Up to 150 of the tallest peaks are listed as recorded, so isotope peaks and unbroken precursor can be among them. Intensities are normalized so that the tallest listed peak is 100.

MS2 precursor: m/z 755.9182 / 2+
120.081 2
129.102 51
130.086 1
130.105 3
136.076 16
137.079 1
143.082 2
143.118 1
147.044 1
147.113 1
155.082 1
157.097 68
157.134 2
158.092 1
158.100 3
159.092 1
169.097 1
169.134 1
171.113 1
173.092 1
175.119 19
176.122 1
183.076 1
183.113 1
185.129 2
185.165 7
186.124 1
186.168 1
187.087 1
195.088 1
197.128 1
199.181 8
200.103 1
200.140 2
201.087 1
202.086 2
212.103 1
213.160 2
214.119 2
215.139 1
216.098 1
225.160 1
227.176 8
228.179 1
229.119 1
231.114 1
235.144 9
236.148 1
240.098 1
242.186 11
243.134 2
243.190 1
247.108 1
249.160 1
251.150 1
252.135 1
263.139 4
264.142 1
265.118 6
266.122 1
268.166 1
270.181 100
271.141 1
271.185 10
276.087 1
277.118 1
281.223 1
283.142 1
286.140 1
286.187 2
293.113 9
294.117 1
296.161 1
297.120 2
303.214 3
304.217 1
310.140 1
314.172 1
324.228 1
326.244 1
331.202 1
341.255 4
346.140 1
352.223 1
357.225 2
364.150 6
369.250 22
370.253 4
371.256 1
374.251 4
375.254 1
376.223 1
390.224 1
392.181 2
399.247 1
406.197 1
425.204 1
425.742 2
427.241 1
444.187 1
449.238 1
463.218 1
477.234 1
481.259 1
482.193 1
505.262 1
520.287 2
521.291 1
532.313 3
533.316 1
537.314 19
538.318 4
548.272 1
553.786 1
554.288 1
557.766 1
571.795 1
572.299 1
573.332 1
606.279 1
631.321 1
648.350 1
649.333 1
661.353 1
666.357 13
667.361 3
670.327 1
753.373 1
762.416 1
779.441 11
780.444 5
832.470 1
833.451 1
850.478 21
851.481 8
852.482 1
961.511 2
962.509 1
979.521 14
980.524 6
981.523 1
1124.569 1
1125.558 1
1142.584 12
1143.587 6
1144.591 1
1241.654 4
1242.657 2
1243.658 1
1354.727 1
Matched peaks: 175.119 [y1 +R], 303.214 [y2 +K], 374.251 [y3 +A], 537.314 [y4 +Y], 666.357 [y5 +E], 779.441 [y6 +L], 390.224 [y6(2+)], 850.478 [y7 +A], 425.742 [y7(2+)], 979.521 [y8 +E], 1142.584 [y9 +Y], 571.795 [y9(2+)], 1241.654 [y10 +V], 1354.727 [y11 +L], 157.097 [b1 +[+43.0058]-L], 270.181 [b2 +L], 369.250 [b3 +V], 532.313 [b4 +Y], 661.353 [b5 +E], 158.092 [y1-NH3], 286.187 [y2-NH3], 357.225 [y3-NH3], 520.287 [y4-NH3], 648.350 [y5-H2O], 649.333 [y5-NH3], 762.416 [y6-NH3], 832.470 [y7-H2O], 833.451 [y7-NH3], 961.511 [y8-H2O], 481.259 [y8-H2O(2+)], 1124.569 [y9-H2O], 1125.558 [y9-NH3], 129.102 [a1], 242.186 [a2], 341.255 [a3], 157.134 [internal AL-CO], 173.092 [internal EA-CO], 183.076 [internal EA-H2O], 185.129 [internal AL], 185.165 [internal LV-CO], 200.140 [internal AK], 201.087 [internal EA], 213.160 [internal LV], 215.139 [internal LE-CO], 235.144 [internal VY-CO], 243.134 [internal LE], 263.139 [internal VY], 265.118 [internal YE-CO], 293.113 [internal YE], 296.161 [internal EAL-H2O], 314.172 [internal EAL], 346.140 [internal YEA-H2O], 364.150 [internal YEA], 376.223 [internal LVY], 392.181 [internal VYE], 406.197 [internal LEY], 463.218 [internal VYEA], 477.234 [internal YEAL], 505.262 [internal LVYE], 136.076 [imm Y], 130.105 [a1 isotope], 137.079 [imm Y isotope], 158.100 [b1 isotope], 176.122 [y1 isotope], 186.168 [internal LV-CO isotope], 236.148 [internal VY-CO isotope], 243.190 [a2 isotope], 264.142 [internal VY isotope], 266.122 [internal YE-CO isotope], 271.185 [b2 isotope], 294.117 [internal YE isotope], 304.217 [y2 isotope], 370.253 [b3 isotope], 371.256 [b3 2nd isotope], 375.254 [y3 isotope], 521.291 [y4-NH3 isotope], 533.316 [b4 isotope], 538.318 [y4 isotope], 572.299 [y9(2+) isotope], 667.361 [y5 isotope], 780.444 [y6 isotope], 851.481 [y7 isotope], 852.482 [y7 2nd isotope], 962.509 [y8-H2O isotope], 980.524 [y8 isotope], 981.523 [y8 2nd isotope], 1143.587 [y9 isotope], 1144.591 [y9 2nd isotope], 1242.657 [y10 isotope], 1243.658 [y10 2nd isotope]
Leading candidate: [+43.0058]-LLVYEALEYAKR
How sure: 0.99
Formula: C70H111N17O20
Monoisotopic mass: 1509.8191 Da
Error: +1.8 ppm
Share of listed intensity explained: 90%
Protein: Regulator of microtubule dynamics protein 1 (RMDN1, Q96DB5)
Protein positions: 141-152
Order taken from the database: none

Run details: Derived from Homo sapiens. Sample conditions: clinical group: histologically normal; time: fetal; material: testis; extract: basic reversed-phase peptide fractionation; method: basic reversed-phase fractionation, LTQ Orbitrap Elite; fraction: 13. Protein cleavage by trypsin. The method of fragmentation was HCD.